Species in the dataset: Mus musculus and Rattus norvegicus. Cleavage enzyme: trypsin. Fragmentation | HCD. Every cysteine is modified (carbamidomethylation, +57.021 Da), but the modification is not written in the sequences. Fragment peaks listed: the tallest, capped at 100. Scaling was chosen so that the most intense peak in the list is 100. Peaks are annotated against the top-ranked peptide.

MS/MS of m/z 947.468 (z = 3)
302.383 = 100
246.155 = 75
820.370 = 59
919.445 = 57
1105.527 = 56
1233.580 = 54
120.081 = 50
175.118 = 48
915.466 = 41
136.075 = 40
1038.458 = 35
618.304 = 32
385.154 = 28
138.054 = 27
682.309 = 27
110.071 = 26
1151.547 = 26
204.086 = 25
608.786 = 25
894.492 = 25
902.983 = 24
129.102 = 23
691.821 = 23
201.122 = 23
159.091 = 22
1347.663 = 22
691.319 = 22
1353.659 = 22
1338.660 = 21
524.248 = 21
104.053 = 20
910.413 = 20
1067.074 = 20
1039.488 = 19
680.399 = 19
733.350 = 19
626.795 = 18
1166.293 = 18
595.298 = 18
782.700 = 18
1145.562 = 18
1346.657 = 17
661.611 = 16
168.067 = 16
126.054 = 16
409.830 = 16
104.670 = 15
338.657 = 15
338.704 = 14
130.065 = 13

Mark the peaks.
175.118 y1, 246.155 y2, 618.304 y5, 733.350 y6, 820.370 y7, 919.445 y8, 1105.527 y9, 1233.580 y10, 1346.657 y11, 524.248 b5, 910.413 b8, 1038.458 b9, 1151.547 b10, 626.795 b11^2, 691.319 b12^2, 608.786 y10-17^2, 1347.663 y23-17^2, 682.309 b12-18^2, 110.071 H immonium, 159.091 W immonium, 691.821 b12^2 M+1

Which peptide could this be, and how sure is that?
ESVAHWEAQITEIIQWVSDEKDAR (confident)

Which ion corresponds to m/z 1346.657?
The identity of the m/z 1346.657 peak is y11: the last 11 residues (IQWVSDEKDAR), charge 1+.

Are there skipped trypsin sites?
1, namely after K21.